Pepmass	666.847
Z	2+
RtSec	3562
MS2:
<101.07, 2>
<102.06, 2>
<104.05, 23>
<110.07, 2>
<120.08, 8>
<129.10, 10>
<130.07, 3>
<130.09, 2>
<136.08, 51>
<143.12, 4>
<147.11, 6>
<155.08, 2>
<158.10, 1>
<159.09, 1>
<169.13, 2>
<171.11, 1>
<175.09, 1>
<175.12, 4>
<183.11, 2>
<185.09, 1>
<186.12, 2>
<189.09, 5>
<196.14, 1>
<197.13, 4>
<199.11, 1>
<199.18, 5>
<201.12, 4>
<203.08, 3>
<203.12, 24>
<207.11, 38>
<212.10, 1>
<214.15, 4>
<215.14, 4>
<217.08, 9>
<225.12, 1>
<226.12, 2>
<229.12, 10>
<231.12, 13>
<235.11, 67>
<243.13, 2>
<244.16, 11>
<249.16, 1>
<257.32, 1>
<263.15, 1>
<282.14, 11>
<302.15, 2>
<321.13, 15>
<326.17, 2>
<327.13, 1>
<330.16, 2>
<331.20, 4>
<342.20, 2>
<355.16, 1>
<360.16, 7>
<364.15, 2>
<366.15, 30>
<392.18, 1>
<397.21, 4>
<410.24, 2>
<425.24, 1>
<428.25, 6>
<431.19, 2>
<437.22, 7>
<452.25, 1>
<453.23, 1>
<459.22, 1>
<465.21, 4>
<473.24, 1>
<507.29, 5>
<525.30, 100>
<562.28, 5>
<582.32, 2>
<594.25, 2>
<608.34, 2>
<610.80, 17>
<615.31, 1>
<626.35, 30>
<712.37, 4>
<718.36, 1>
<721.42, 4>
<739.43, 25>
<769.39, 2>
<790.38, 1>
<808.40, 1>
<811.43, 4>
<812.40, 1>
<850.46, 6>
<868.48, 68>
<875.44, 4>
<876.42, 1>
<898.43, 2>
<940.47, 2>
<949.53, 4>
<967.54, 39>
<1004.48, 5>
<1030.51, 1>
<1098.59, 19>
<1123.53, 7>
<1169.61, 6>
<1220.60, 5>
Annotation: 147.11 -> y1; 244.16 -> y2; 331.20 -> y3; 428.25 -> y4; 525.30 -> y5; 626.35 -> y6; 739.43 -> y7; 868.48 -> y8; 967.54 -> y9; 1098.59 -> y10; 1169.61 -> y11; 235.11 -> b2; 366.15 -> b3; 465.21 -> b4; 594.25 -> b5; 129.10 -> y1-H2O; 130.09 -> y1-NH3; 410.24 -> y4-H2O; 507.29 -> y5-H2O; 608.34 -> y6-H2O; 721.42 -> y7-H2O; 850.46 -> y8-H2O; 949.53 -> y9-H2O; 790.38 -> b7-H2O; 207.11 -> a2; 437.22 -> a4; 171.11 -> internal-TP-CO; 175.09 -> internal-AM-CO; 185.09 -> internal-PS; 197.13 -> internal-LT-H2O; 199.11 -> internal-TP; 201.12 -> internal-VE-CO; 203.08 -> internal-AM; 203.12 -> internal-MV-CO; 215.14 -> internal-LT; 225.12 -> internal-EL-H2O; 229.12 -> internal-VE; 231.12 -> internal-MV; 243.13 -> internal-EL; 282.14 -> internal-PPS; 302.15 -> internal-AMV; 342.20 -> internal-VEL; 360.16 -> internal-MVE; 431.19 -> internal-AMVE; 473.24 -> internal-MVEL; 102.06 -> immonium E; 104.05 -> immonium M; 136.08 -> immonium Y
Top hit: YAMVELTPPSPK (99%)
Modified residues: none; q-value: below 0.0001; Protein match: ATP synthase subunit g (100121208, A0A7M6UFT7); Residues whose order the peaks leave open: none

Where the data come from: Taxonomy: Nasonia vitripennis. Digest: trypsin. Which instrument? Q Exactive HF.